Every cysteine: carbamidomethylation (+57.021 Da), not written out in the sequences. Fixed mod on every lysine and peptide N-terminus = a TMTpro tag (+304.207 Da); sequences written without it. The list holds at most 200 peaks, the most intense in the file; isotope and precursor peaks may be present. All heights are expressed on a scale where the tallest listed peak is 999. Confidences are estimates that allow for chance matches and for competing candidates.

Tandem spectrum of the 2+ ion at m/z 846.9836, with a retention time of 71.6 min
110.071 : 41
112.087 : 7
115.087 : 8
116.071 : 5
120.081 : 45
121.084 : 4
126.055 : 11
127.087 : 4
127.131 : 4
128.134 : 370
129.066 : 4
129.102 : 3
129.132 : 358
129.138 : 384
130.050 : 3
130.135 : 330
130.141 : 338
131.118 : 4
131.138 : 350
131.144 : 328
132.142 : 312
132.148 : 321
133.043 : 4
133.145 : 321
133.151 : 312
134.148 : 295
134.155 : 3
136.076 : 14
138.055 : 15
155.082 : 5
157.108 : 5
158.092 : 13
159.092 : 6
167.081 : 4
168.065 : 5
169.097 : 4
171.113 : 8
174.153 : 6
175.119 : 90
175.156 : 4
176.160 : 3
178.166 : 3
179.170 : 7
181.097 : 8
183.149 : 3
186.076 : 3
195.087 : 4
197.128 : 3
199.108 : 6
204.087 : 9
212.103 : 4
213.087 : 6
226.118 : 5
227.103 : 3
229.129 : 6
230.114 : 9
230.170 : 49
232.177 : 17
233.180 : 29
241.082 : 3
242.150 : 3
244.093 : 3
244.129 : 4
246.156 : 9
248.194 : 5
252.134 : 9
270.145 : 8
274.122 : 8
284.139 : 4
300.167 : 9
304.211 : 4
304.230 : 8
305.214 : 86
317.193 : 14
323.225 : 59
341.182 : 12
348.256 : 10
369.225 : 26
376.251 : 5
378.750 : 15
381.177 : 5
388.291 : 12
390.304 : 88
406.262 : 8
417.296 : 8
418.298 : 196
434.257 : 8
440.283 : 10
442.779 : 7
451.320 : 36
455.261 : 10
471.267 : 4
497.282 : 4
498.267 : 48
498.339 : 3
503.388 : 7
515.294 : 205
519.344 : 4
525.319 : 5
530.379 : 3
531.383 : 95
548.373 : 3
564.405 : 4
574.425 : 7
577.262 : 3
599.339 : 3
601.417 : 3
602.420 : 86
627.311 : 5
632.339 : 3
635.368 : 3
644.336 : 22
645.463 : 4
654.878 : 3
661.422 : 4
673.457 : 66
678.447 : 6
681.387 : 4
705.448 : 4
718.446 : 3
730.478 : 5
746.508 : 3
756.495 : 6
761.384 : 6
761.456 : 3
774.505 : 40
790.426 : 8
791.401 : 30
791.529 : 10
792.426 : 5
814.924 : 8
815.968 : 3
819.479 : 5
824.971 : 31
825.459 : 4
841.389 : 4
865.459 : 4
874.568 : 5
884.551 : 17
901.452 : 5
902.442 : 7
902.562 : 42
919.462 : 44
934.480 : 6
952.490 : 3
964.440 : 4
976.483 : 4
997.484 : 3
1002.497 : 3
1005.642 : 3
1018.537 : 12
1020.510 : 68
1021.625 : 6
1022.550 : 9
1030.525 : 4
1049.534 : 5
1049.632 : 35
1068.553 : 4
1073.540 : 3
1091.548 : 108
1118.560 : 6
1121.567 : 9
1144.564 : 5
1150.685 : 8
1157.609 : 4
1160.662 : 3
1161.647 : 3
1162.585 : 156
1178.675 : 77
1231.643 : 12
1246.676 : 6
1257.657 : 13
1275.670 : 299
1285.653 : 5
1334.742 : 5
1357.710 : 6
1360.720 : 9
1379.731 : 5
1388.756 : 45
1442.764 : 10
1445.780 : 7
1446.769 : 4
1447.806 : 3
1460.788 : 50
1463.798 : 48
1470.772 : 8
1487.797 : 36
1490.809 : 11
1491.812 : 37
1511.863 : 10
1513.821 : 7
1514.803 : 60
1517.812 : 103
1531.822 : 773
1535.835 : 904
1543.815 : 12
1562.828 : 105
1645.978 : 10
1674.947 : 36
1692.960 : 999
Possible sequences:
#1 ILAATQFEPTAAR (prob. 0.99)
Monoisotopic mass: 1691.9531 Da
Protein match: Endoplasmic reticulum aminopeptidase 1 (Erap1, Q9JJ22)
Protein's organism: Rattus norvegicus
Assigned peaks:
112.087 → imm. R-NH3
120.081 → imm. F
121.084 → imm. F 13C
127.131 → tag reporter
128.134 → tag reporter
129.132 → tag reporter
129.138 → tag reporter
130.135 → tag reporter
130.141 → tag reporter
131.138 → tag reporter
131.144 → tag reporter
132.142 → tag reporter
132.148 → tag reporter
133.145 → tag reporter
133.151 → tag reporter
134.148 → tag reporter
134.155 → tag reporter
157.108 → y1-H2O
158.092 → y1-NH3
175.119 → y1
226.118 → int AAT-H2O
229.129 → y2-NH3
244.129 → int AAT
246.156 → y2
252.134 → int PTA-H2O
270.145 → int PTA
300.167 → y3-NH3
305.214 → tag ion
317.193 → y3
341.182 → int PTAA
390.304 → a1
418.298 → b1
497.282 → y5-H2O
498.267 → y5-NH3
503.388 → a2
515.294 → y5
531.383 → b2
574.425 → a3
602.420 → b3
627.311 → y6-NH3
644.336 → y6
645.463 → a4
673.457 → b4
746.508 → a5
756.495 → b5-H2O
774.505 → b5
791.401 → y7
874.568 → a6
884.551 → b6-H2O
901.452 → y8-H2O
902.442 → y8-NH3
902.562 → b6
919.462 → y8
1002.497 → y9-H2O
1020.510 → y9
1049.632 → b7
1073.540 → y10-H2O
1091.548 → y10
1144.564 → y11-H2O
1150.685 → a8
1160.662 → b8-H2O
1161.647 → b8-NH3
1162.585 → y11
1178.675 → b8
1257.657 → y12-H2O
1275.670 → y12
1447.806 → b11
1692.960 → prec

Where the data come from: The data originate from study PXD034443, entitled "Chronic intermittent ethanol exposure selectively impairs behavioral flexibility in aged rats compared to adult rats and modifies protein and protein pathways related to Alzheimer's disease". Sampled organism(s): Rattus norvegicus. Digest: trypsin. The instrument in this experiment was Q Exactive HF.